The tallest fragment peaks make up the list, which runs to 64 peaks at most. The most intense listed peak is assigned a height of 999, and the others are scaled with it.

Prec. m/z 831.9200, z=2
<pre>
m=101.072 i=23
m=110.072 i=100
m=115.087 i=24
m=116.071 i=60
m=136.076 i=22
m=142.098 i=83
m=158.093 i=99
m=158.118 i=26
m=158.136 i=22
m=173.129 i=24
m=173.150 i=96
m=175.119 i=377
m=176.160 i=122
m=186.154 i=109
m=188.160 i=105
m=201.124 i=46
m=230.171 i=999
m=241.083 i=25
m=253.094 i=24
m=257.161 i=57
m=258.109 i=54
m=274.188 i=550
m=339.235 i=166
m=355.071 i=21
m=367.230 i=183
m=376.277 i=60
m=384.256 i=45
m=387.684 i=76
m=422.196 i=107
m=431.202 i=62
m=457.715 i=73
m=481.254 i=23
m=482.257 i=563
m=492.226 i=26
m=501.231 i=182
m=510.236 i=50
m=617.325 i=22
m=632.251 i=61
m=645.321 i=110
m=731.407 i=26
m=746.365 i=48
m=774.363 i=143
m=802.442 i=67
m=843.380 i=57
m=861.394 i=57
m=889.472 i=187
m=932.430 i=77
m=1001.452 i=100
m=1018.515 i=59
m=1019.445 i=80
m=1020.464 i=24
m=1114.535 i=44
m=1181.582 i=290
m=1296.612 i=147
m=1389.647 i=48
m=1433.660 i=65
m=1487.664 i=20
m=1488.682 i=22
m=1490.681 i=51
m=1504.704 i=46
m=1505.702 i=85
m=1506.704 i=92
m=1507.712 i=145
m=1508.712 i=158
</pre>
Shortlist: {"(+229.16)-HDYESASLQEVR": 0.99}
PTMs: a TMT 6/10/11-plex tag on the N-terminus; Elemental formula: C68[13C]4H112N19[15N]O25; Theoretical neutral mass: 1661.8212 Da; Precursor error: +2.6 ppm; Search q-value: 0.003; Protein match: Alpha-actinin-3 (Actn3, O88990); Precursor neutral mass: 1661.825 Da; Specificity: one end was not made by the enzyme
Fragment ions:
101.07: immonium Q
110.07: immonium H
136.08: immonium Y
158.09: y1-NH3
173.13: internal-SL-CO
175.12: y1
201.12: internal-SL
230.17: whole tag
257.16: y2-NH3
258.11: internal-QE
274.19: y2
339.24: a1
367.23: b1
457.72: b6-H2O 2+
482.26: b2
501.23: b7-H2O 2+
510.24: b7 2+
617.33: a3
645.32: b3
731.41: y6
746.37: a4
774.36: b4
802.44: y7
843.38: b5-H2O
861.39: b5
889.47: y8
932.43: b6
1001.45: b7-H2O
1018.52: y9
1114.54: b8-H2O
1181.58: y10
1296.61: y11
1389.65: b10

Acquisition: Sampled organism(s): Mus musculus. Protein digestion was performed with trypsin. Acquisition details: instrument Q Exactive, fragmentation HCD.